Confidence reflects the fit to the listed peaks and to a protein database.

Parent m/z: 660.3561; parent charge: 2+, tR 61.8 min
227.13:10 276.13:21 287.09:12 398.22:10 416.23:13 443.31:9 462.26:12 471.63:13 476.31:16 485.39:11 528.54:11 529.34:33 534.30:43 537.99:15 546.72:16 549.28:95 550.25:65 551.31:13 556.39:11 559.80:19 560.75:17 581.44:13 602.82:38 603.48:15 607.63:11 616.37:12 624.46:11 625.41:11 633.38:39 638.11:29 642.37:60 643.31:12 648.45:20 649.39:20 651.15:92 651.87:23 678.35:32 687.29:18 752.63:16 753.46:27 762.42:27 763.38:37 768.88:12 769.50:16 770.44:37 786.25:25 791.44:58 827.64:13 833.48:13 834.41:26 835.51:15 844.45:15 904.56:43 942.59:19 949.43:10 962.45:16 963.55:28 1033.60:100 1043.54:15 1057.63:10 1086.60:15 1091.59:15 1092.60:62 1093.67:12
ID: (+57.02)-TKEIISDIESK (0.80)
Neutral mass: 1318.698 Da
Explained peaks: b3-H2O+ = 398.22, b3+ = 416.23, y4+ = 476.31, b4+ = 529.34, y10++ = 581.44, b5-H2O+ = 624.46, b5+ = 642.37, b5+ isotope = 643.31, p-H2O++ = 651.15, y6+ = 678.35, y7+ = 791.44, b7+ = 844.45, y8+ = 904.56, y9+ = 1033.60, b9+ = 1086.60

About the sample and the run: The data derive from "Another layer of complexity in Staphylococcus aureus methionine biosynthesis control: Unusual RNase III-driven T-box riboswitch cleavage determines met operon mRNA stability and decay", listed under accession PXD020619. Species of origin: Staphylococcus aureus subsp. aureus str. Newman. The peptides result from digestion with trypsin. Peptide fragmentation: CID. The fragment scans are low resolution (about ±0.5 m/z).